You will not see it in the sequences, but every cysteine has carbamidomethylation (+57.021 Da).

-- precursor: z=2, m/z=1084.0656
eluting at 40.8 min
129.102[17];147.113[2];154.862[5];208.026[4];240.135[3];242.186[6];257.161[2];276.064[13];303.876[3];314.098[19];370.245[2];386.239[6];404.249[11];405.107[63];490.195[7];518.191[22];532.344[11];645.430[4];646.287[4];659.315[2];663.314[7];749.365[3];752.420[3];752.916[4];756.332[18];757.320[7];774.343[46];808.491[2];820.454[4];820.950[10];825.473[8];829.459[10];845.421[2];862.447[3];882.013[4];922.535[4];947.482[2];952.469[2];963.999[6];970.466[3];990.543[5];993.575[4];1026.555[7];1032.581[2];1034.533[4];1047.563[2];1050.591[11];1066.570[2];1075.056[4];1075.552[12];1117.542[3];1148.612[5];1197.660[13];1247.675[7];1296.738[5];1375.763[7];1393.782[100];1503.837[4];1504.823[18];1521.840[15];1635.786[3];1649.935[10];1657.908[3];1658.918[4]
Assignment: DCEIKQPVFGANYIKGTVK
Reliability: 0.99
Elemental formula: C97H155N25O29S
Theoretical neutral mass: 2166.1143 Da
Precursor mass error: +1.1 ppm
Matched intensity: 81%
Bonds covered: 16 of 18
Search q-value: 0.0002
From protein: WW domain-binding protein 2 (WBP2, Q969T9)
Organism: Homo sapiens
Observed mass: 2166.117 Da
Order taken from the database: G16-V18
Fragment assignments: y1-H2O 129.102 | y1 147.113 | internal IK 242.186 | internal KQ 257.161 | b2 276.064 | internal IKQ 370.245 | y4-H2O 386.239 | y4 404.249 | b3 405.107 | a4 490.195 | b4 518.191 | y5 532.344 | y6 645.430 | b5 646.287 | y14-H2O(2+) 752.420 | y14-NH3(2+) 752.916 | b6-H2O 756.332 | b6-NH3 757.320 | b6 774.343 | y7 808.491 | y15(2+) 825.473 | y16(2+) 882.013 | y8 922.535 | b8 970.466 | y9 993.575 | y18(2+) 1026.555 | y10-H2O 1032.581 | y10 1050.591 | prec-H2O(2+) 1075.056 | prec-NH3(2+) 1075.552 | b9 1117.542 | y11 1197.660 | y12 1296.738 | y13-H2O 1375.763 | y13 1393.782 | y14-H2O 1503.837 | y14-NH3 1504.823 | y14 1521.840 | b14 1635.786 | y15 1649.935

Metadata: The origin of the sample is Homo sapiens. Recorded for this sample: material: right atrium biopsy; clinical group: mitral valve regurgitation; fraction: 1. Protease used: trypsin. Spectra from Q Exactive, fragmentation method HCD.